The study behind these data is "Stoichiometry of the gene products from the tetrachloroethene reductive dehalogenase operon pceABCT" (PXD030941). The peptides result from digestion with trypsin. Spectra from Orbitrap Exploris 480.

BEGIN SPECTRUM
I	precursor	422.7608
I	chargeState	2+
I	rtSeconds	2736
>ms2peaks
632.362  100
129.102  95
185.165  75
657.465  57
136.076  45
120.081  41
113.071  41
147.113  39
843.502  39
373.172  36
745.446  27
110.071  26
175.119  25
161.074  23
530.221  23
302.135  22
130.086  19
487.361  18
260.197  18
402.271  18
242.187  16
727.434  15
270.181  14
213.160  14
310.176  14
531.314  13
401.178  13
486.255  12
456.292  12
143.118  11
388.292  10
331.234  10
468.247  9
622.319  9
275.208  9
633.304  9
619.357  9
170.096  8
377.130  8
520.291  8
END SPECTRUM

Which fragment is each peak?
y6+ 632.362 | y1-H2O+ 129.102 | a2+ 185.165 | y1+ 147.113 | internal-TEAA 373.172 | y7+ 745.446 | internal-TEA 302.135 | y1-NH3+ 130.086 | y2+ 260.197 | y4+ 402.271 | y2-H2O+ 242.187 | y7-H2O+ 727.434 | b2+ 213.160 | y5+ 531.314 | y3+ 331.234

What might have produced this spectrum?
VLTEAAIK
Conf.: high, 99%

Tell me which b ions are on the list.
b2.